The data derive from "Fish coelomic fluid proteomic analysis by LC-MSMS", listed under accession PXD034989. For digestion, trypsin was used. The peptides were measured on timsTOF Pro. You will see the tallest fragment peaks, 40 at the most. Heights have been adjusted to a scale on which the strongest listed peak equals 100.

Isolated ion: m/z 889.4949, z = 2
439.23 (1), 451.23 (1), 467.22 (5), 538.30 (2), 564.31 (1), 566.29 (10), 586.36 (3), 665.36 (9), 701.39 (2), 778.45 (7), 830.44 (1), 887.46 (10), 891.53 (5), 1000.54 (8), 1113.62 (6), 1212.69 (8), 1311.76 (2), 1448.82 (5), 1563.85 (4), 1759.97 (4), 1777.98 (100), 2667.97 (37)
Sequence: TIDHVVILGEDLGQLR (99%)
PTMs: none | Formula: C78H132N22O25 | Explained intensity: 82% | Backbone bonds with an ion: 10 of 15 | Stretches of unproven order: T1-I2, L12-R16
Peak annotations: prec (1777.98), b5 (566.29), y8 (887.46), b6 (665.36), y11 (1212.69), y9 (1000.54), b7 (778.45), y10 (1113.62), b4 (467.22), y13 (1448.82), b8 (891.53), y14 (1563.85), y5 (586.36), a5 (538.30), y12 (1311.76), y6 (701.39), y7 (830.44), a4 (439.23), DHVV internal (451.23)